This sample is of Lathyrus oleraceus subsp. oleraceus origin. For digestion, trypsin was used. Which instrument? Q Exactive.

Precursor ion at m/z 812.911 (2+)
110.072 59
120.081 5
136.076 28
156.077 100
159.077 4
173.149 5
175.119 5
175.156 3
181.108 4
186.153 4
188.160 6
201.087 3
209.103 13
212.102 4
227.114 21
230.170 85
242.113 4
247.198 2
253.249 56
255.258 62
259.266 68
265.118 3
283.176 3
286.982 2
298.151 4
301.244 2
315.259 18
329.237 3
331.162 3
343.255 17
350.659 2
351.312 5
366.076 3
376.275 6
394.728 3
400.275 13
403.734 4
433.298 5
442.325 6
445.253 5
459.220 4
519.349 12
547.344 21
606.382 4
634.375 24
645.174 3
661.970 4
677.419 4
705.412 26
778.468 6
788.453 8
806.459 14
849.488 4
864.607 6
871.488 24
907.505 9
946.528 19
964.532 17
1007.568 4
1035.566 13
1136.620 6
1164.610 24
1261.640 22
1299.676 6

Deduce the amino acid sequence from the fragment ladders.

The 2+ precursor ion, m/z 812.911, has neutral mass 1623.807 Da.

Take water plus a proton (19.018) as the start and read the y series from the C-terminus:
y1 156.077: +137.059 = H
y2 227.114: +71.037 = A
y3 298.151: +71.037 = A
Gap from the last y ion to MH+: 1326.66 = an unread stretch

b series, N-terminal residue first, counted from a proton (1.007):
b1 343.255: +342.248 = L/I with the terminal +229.16
b2 400.275: +57.020 = G
b3 547.344: +147.069 = F
b4 634.375: +87.031 = S
b5 705.412: +71.037 = A
b6 806.459: +101.047 = T
b7 907.505: +101.046 = T
b8 964.532: +57.027 = G
b9 1035.566: +71.034 = A
b10 1164.610: +129.044 = E

b 1164.610 plus y 298.151 differs from the neutral mass plus two protons by 163.06 = Y

So the match is [TMT6plex]-IGFSATTGAEYAAH, and its mass works out to 1623.810 Da. The mass differences alone cannot distinguish L from I.

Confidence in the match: 0.99
Peak annotations: 110.072 imm(H) | 120.081 imm(F) | 136.076 imm(Y) | 156.077 y(1) | 159.077 internal SA | 201.087 internal AE | 209.103 y(2)-18 | 227.114 y(2) | 230.170 cleaved tag | 298.151 y(3) | 315.259 a(1) | 331.162 internal ATTG | 343.255 b(1) | 350.659 y(7)-18^2 | 400.275 b(2) | 519.349 a(3) | 547.344 b(3) | 606.382 a(4) | 634.375 b(4) | 677.419 a(5) | 705.412 b(5) | 778.468 a(6) | 788.453 b(6)-18 | 806.459 b(6) | 907.505 b(7) | 946.528 b(8)-18 | 964.532 b(8) | 1007.568 a(9) | 1035.566 b(9) | 1136.620 a(10) | 1164.610 b(10)